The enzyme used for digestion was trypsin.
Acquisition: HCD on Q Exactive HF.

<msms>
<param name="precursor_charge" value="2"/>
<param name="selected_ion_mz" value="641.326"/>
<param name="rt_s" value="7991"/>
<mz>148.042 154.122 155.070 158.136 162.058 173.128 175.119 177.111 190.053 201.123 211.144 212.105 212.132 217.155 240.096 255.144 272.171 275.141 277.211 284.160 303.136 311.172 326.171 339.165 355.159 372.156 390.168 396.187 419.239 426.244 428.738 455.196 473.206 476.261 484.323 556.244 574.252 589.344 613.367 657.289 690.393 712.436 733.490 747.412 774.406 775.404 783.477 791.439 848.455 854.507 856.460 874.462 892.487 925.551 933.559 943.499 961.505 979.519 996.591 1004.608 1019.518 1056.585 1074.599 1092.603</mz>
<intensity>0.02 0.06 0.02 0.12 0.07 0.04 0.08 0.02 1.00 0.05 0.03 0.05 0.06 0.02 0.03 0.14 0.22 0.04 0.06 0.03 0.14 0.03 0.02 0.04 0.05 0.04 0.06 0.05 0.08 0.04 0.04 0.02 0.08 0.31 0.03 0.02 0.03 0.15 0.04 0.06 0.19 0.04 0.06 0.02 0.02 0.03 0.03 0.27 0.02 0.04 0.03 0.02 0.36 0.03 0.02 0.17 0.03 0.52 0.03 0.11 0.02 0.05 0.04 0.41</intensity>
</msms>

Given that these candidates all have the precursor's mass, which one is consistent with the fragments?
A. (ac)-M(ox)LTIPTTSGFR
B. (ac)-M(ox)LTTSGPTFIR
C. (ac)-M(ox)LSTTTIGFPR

Candidate C: (ac)-M(ox)LSTTTIGFPR.

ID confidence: 99%
Peaks accounted for: y1 at 175.12, y2 at 272.17, y3 at 419.24, y4 at 476.26, y5 at 589.34, y6 at 690.39, y7 at 791.44, y8 at 892.49, y9 at 979.52, y10 at 1092.60, b1 at 190.05, b2 at 303.14, b3 at 390.17, y2-NH3 at 255.14, y7-NH3 at 774.41, y9-H2O at 961.51, y10-H2O at 1074.60, b3-CH4SO at 326.17, b3-H2O at 372.16, b4-H2O at 473.21, b5-H2O at 574.25, a1 at 162.06, a2 at 275.14, internal-LS-CO at 173.13, internal-LS at 201.12